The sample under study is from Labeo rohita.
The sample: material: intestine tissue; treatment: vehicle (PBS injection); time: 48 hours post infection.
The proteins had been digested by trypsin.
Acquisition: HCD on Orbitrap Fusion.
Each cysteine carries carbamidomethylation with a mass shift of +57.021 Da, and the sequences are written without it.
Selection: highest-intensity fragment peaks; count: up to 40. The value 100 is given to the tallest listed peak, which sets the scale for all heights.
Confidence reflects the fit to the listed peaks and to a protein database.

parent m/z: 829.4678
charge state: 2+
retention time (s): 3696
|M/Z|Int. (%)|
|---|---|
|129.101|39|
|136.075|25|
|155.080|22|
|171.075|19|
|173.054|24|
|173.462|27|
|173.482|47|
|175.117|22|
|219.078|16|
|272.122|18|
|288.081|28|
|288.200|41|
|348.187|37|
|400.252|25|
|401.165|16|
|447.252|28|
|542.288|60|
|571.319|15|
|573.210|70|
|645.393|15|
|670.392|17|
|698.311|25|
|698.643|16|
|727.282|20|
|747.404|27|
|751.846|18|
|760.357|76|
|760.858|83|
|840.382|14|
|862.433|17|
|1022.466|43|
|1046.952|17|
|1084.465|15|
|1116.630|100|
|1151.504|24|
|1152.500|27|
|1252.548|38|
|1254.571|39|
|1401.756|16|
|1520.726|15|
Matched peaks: 348.19 y4, 447.25 y5 +V, 645.39 y7 +VV, 1116.63 y11, 1401.76 y14 +EGV, 542.29 b5, 129.10 y1-H2O, 747.40 b15-H2O^2+, 571.32 internal PQFVV
Leading candidate: KQEGVPQFVVVVSGGK, 90%
Precursor error: +0.7 ppm
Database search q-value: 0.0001
Neutral mass: 1656.921 Da